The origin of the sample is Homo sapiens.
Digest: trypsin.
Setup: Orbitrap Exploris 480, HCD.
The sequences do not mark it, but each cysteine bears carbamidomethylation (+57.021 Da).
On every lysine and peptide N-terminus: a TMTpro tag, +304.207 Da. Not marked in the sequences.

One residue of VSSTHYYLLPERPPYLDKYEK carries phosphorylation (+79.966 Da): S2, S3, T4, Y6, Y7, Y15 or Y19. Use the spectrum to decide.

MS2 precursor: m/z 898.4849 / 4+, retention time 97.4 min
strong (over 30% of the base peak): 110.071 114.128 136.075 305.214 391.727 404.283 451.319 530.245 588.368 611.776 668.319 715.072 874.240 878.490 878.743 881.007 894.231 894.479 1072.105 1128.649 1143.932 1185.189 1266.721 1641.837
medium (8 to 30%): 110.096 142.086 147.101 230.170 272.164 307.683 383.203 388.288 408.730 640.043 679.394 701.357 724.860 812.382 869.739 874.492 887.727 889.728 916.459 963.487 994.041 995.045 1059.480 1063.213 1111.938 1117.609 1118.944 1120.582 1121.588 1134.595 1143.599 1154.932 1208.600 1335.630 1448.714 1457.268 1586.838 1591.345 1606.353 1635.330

For b6 2+ at 530.245, b6 at 1059.480 and y15 2+ at 1266.721, Y6 gives a match and placement on Y7 gives none. Ion(s) b5 2+ at 408.730 and b4 at 679.394: match for Y6, no match for T4. With the modification on Y6 there is a fit to b5 2+ at 408.730 and b4 at 679.394; with it on S3 there is not. The modification lies on Y6, hence VSSTHY[Phospho]YLLPERPPYLDKYEK.

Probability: 99%
Fragment assignments: immonium H at 110.071, immonium Y at 136.075, cleaved tag at 305.214, int(PER) at 383.203, b1 at 404.283, b5 2+ at 408.730, y1 at 451.319, b6 2+ at 530.245, y4 2+ at 588.368, b7 2+ at 611.776, b8 2+ at 668.319, b4 at 679.394, y12 3+ at 715.072, b9 2+ at 724.860, y9 2+ at 881.007, precursor-NH3 4+ at 894.231, precursor-NH3 4+ isotope at 894.479, b6 at 1059.480, y20 3+ at 1063.213, y12 2+ at 1072.105, y13 2+ at 1128.649, y14 2+ at 1185.189, b17 2+ at 1208.600, y15 2+ at 1266.721, b8 at 1335.630, b9 at 1448.714